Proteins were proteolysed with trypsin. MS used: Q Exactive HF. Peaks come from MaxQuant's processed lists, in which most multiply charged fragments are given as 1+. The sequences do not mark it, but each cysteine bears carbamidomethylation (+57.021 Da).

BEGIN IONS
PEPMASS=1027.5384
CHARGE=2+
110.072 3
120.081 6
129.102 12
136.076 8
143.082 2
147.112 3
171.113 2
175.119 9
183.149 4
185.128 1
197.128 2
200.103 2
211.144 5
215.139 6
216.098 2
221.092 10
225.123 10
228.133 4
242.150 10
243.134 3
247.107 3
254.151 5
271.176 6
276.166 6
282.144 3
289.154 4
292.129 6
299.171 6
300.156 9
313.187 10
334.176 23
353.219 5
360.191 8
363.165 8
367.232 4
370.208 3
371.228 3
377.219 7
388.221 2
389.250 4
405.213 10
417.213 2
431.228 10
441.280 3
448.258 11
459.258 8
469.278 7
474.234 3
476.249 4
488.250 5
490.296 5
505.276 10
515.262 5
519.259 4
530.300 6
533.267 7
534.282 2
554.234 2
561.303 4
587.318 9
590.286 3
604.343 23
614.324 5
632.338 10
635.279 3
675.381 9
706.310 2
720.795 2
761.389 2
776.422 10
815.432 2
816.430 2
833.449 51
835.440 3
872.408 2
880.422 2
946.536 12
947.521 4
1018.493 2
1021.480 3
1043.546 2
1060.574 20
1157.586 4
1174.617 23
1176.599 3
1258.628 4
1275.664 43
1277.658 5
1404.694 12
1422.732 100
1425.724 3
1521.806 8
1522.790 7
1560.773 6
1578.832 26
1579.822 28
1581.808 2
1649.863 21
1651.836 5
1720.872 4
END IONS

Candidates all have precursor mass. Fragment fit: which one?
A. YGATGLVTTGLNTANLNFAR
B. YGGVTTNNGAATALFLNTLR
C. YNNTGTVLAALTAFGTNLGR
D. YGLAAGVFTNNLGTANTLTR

D, that is, YGLAAGVFTNNLGTANTLTR. Compare the matched b and y ions: 3 for A, 3 for B, 2 for C and 23 for D.

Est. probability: 99%
Assigned peaks: 120.081 = immonium F | 136.076 = immonium Y | 143.082 = int(AA) | 171.113 = int(GL) | 175.119 = y1 | 185.128 = int(LA) | 197.128 = int(TL-H2O) | 200.103 = int(AAG) | 215.139 = int(TL) | 216.098 = int(TN) | 221.092 = b2 | 228.133 = int(NL) | 242.150 = int(GLA) | 276.166 = y2 | 299.171 = int(AAGV) | 313.187 = int(GLAA) | 334.176 = b3 | 363.165 = int(FTN) | 377.219 = a4 | 389.250 = y3 | 405.213 = b4 | 448.258 = a5 | 476.249 = b5 | 490.296 = y4 | 505.276 = a6 | 515.262 = b6-H2O | 533.267 = b6 | 587.318 = y5-NH3 | 604.343 = y5 | 614.324 = b7-H2O | 632.338 = b7 | 675.381 = y6 | 761.389 = b8-H2O | 776.422 = y7 | 815.432 = y8-H2O | 816.430 = y8-NH3 | 833.449 = y8 | 946.536 = y9 | 1043.546 = y10-NH3 | 1060.574 = y10 | 1157.586 = y11-NH3 | 1174.617 = y11 | 1258.628 = y12-NH3 | 1275.664 = y12 | 1422.732 = y13 | 1521.806 = y14 | 1578.832 = y15 | 1579.822 = y15 isotope | 1649.863 = y16 | 1720.872 = y17